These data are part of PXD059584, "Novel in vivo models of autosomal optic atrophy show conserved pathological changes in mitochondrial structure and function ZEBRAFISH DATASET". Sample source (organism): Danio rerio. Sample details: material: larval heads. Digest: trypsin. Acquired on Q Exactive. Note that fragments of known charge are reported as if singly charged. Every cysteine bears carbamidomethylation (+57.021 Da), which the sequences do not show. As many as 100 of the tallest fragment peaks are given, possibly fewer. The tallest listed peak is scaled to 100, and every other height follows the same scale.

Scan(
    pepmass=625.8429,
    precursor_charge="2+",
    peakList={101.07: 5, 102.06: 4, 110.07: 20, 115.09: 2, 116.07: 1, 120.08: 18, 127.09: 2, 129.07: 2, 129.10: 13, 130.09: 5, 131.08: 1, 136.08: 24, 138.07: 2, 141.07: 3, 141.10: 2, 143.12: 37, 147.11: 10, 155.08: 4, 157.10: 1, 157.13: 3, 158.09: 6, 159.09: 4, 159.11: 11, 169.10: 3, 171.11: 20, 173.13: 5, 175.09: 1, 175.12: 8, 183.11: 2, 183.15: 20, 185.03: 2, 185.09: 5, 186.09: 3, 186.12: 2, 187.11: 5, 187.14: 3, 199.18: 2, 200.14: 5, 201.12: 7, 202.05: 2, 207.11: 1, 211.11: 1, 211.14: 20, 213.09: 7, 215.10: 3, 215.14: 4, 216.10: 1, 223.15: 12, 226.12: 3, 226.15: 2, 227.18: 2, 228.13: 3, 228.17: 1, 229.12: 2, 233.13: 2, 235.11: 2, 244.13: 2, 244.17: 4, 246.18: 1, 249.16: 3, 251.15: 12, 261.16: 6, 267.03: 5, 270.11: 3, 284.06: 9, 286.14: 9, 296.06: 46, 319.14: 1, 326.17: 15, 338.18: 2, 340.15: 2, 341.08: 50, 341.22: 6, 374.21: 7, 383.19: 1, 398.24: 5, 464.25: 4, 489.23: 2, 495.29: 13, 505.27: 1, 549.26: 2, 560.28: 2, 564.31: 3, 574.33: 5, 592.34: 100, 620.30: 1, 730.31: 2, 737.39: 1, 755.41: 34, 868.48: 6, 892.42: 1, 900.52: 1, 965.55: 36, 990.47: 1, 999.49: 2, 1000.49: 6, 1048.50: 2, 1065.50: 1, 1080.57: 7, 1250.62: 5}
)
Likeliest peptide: AVDPLYPPGPPK
Match probability: 99%
Molecular formula: C60H91N13O16; Precursor error: +0.5 ppm; Explained intensity: 55%; Bond coverage: 10 of 11; Protein's organism: Danio rerio; Observed mass: 1249.671 Da; Residues whose order the peaks leave open: A1-V2
Marked peaks: 147.11 y1, 244.17 y2, 341.22 y3, 398.24 y4, 495.29 y5, 592.34 y6, 755.41 y7, 868.48 y8, 965.55 y9, 1080.57 y10, 171.11 b2, 286.14 b3, 383.19 b4, 129.10 y1-H2O, 130.09 y1-NH3, 226.15 y2-H2O, 143.12 a2, 127.09 PG-CO internal, 155.08 PG internal, 183.15 PL-CO internal, 185.09 DP-CO internal, 187.11 VD-CO internal, 211.14 PL internal, 213.09 DP internal, 215.10 VD internal, 326.17 DPL internal, 374.21 PLY internal, 489.23 DPLY internal, 136.08 immonium Y